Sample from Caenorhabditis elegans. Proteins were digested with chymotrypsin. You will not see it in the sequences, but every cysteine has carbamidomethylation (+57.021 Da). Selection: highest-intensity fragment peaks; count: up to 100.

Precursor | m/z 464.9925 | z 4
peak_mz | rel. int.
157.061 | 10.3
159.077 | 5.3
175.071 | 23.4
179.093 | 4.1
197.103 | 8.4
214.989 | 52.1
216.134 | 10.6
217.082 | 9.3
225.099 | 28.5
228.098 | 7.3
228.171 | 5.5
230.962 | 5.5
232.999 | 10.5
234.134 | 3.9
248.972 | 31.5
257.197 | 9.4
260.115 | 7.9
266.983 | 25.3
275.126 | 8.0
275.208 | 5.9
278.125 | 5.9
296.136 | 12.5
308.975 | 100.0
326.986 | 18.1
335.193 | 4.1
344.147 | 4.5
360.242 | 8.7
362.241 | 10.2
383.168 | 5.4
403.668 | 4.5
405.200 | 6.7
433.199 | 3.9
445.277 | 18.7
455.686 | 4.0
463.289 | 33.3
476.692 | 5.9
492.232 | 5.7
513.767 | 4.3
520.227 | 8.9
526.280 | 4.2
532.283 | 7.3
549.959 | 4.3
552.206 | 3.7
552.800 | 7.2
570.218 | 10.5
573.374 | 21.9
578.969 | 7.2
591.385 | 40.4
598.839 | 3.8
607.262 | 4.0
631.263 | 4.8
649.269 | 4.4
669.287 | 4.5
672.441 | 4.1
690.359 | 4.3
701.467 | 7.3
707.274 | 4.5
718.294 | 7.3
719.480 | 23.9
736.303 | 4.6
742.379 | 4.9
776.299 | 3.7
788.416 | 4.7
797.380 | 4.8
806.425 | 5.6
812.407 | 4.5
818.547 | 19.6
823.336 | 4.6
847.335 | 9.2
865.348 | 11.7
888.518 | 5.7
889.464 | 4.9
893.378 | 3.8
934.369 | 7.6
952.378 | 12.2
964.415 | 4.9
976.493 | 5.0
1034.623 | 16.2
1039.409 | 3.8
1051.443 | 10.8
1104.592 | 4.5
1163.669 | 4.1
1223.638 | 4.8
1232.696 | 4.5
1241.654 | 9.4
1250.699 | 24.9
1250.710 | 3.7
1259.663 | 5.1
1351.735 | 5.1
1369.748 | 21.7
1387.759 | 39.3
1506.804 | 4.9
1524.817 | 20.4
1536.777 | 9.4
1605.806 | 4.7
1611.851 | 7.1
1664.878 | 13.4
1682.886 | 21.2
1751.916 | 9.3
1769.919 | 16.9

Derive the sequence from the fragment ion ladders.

The precursor has m/z 464.9925 and charge 4+, which gives a neutral mass of 1855.941 Da.

y series, read from the C-terminus, starting from water plus a proton (19.018):
y2 275.208: +256.190 = maybe K + K
y3 362.241: +87.033 = S
y4 463.289: +101.048 = T
y5 591.385: +128.096 = K
y6 719.480: +128.095 = K
y7 818.547: +99.067 = V
y9 1034.623: +216.076 = maybe D + T, or E + S; order not shown
y10 1163.669: +129.046 = E
y11 1250.699: +87.030 = S
y12 1387.759: +137.060 = H
y13 1524.817: +137.058 = H
y14 1611.851: +87.034 = S
y15 1682.886: +71.035 = A
y16 1769.919: +87.033 = S
Beyond the last y ion, up to the whole peptide (MH+): 87.03 = S

The b series goes from the N-terminus, and its starting value is a proton (1.007):
b2 175.071: +174.064 = maybe S + S
b(n) 607.262: +432.191 = a stretch that the mass alone does not identify
b(n) 823.336: +216.074 = maybe D + T, or E + S; order not shown
b(n) 1039.409: +216.073 = maybe D + T, or E + S; order not shown

That gives SSASHHSE[gap 216.073]VKKTS[gap 256.190]; these steps do not settle the rest.

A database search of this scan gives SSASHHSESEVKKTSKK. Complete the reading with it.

The gap of 216.073 is SE, calculated 216.075.
The gap of 256.190 is KK, calculated 256.190.
The whole peptide comes to 1855.939 Da, against 1855.941 measured.

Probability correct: 0.99
Explained peaks: 157.061 = b2-H2O+, 159.077 = internal SA, 175.071 = b2+, 197.103 = internal SH-CO, 216.134 = internal SK, 217.082 = internal SE, 225.099 = internal SH, 228.098 = b3-H2O+, 228.171 = internal VK, 257.197 = y2-H2O+, 275.126 = internal HH, 275.208 = y2+, 278.125 = internal ASH-H2O, 296.136 = internal ASH, 360.242 = y6++, 362.241 = y3+, 383.168 = internal SASH, 433.199 = internal ASHH, 445.277 = y4-H2O+, 455.686 = b9++, 463.289 = y4+, 573.374 = y5-H2O+, 591.385 = y5+, 607.262 = b6+, 701.467 = y6-H2O+, 719.480 = y6+, 806.425 = y14++, 818.547 = y7+, 823.336 = b8+, 1034.623 = y9+, 1039.409 = b10+, 1163.669 = y10+, 1232.696 = y11-H2O+, 1250.699 = y11+, 1369.748 = y12-H2O+, 1387.759 = y12+, 1506.804 = y13-H2O+, 1524.817 = y13+, 1611.851 = y14+, 1664.878 = y15-H2O+, 1682.886 = y15+, 1751.916 = y16-H2O+, 1769.919 = y16+